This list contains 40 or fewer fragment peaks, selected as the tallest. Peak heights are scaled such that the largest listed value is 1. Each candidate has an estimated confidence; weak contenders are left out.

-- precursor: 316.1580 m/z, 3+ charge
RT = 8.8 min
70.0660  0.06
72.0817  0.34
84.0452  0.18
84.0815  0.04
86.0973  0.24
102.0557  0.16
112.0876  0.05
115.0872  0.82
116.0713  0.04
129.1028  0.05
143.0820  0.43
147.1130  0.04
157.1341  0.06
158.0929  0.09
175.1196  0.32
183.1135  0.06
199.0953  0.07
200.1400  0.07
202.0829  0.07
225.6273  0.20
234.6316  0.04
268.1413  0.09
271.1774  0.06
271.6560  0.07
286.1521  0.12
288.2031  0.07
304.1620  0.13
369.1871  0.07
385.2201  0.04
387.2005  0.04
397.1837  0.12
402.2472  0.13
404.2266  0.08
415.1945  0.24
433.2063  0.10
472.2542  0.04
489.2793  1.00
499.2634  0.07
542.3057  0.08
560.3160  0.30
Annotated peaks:
Imm-V 72.0817
y1 175.1196
b3 415.1945
Imm-E-H2O 84.0452
a1 102.0557
y2 304.1620
b2 286.1521
b3-H2O 397.1837
y3 433.2063
y1-NH3 158.0929
b2-H2O 268.1413
b3-H2O^2 199.0953
Imm-R-NH3 112.0876
int REV 385.2201
a3 387.2005
Candidate: EREVEER [95%]
Modified residues: none | Molecular formula: C37H63N13O16 | Theoretical neutral mass: 945.4516 Da | Bonds covered: 5 of 6 | Protein match: Eukaryotic translation initiation factor 4B (EIF4B, P23588) | Location: 373-379

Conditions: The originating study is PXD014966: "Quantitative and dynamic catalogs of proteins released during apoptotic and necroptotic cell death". The specimen is from Homo sapiens. The sample: time: 1 h; method: label-free. The peptides come from proteins digested with trypsin. Spectra were acquired by HCD fragmentation.